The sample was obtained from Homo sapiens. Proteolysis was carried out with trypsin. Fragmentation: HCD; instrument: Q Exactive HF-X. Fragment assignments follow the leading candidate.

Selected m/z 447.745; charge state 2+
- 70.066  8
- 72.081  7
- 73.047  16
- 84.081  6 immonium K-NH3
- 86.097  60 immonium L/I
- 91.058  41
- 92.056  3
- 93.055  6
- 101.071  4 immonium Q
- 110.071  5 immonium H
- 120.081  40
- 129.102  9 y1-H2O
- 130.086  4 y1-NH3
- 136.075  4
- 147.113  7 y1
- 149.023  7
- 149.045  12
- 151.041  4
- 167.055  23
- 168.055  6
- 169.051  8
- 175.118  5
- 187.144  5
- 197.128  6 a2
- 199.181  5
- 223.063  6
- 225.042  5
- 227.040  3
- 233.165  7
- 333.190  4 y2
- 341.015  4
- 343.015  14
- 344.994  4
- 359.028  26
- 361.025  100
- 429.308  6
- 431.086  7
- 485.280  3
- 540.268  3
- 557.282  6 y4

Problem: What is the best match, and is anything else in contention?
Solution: [Gln->pyro-Glu]-QIISHWK
Match probability: 0.95

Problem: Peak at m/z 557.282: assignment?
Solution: You are looking at y4 at m/z 557.282, which corresponds to the last 4 residues (SHWK), charge 1+.

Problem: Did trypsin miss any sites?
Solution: None.

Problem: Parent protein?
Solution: Histone acetyltransferase p300 (EP300, Q09472), residues 398 to 404 (shared; other genes: 2).